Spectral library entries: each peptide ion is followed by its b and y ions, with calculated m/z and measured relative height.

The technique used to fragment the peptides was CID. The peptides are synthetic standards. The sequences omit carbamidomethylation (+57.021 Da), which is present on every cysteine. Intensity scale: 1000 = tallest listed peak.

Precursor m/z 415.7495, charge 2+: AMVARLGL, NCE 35
-----
132.102 [40] y1
189.123 [30] y2
203.085 [390] b2
302.207 [210] y3
314.711 [150] y6++
350.202 [110] b7++
373.190 [50] b4
380.231 [50] y7++
458.309 [70] y4
529.346 [480] y5
628.414 [1000] y6
642.376 [50] b6
699.397 [100] b7
-----

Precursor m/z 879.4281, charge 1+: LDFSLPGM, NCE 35
-----
304.133 [140] y3
463.219 [190] b4
576.303 [1000] b5
673.356 [20] b6
730.377 [60] b7
-----

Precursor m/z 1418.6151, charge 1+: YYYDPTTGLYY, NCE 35
-----
605.224 [50] b4
616.298 [10] y5
702.277 [10] b5
803.325 [60] b6
814.398 [350] y7
904.372 [150] b7
929.425 [70] y8
961.394 [120] b8
1074.478 [970] b9
1092.488 [30] y9
1237.541 [1000] b10
-----